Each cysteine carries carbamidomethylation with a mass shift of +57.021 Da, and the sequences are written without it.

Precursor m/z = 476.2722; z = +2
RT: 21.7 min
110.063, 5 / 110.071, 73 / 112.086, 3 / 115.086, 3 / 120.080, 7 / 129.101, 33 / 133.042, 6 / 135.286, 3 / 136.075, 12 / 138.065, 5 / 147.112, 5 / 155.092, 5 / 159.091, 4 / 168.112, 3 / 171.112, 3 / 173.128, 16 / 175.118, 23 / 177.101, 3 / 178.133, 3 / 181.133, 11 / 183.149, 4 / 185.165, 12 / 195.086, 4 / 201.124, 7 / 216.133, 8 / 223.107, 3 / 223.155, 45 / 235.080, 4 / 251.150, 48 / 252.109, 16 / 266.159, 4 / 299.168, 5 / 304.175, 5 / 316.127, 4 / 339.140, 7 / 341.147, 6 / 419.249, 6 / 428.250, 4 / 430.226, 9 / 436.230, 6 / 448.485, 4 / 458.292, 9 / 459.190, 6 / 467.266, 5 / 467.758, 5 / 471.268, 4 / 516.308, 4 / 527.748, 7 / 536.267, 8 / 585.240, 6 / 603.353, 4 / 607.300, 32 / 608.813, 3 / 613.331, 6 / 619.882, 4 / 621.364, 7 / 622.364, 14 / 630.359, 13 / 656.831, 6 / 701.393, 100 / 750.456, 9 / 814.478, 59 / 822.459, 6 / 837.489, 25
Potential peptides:
- HLANIVER | high, 99%
Mods: none | Error: +0.1 ppm | Explained intensity: 52% | Residues whose order the peaks leave open: I5-E7
Fragment assignments:
  110.071 H immonium
  112.086 R-NH3 immonium
  175.118 y(1)
  223.155 a(2)
  251.150 b(2)
  266.159 b(5)-H2O++
  299.168 internal LAN
  304.175 b(3)-H2O
  436.230 b(4)
  467.266 precursor-H2O++
  467.758 precursor-NH3++
  516.308 y(4)
  613.331 y(5)-NH3
  630.359 y(5)
  701.393 y(6)
  814.478 y(7)

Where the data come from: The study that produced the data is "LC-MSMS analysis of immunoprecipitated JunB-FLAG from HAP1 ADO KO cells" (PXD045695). The sample was sourced from Homo sapiens. The peptides result from digestion with trypsin. Spectra were recorded on Orbitrap Eclipse using HCD fragmentation.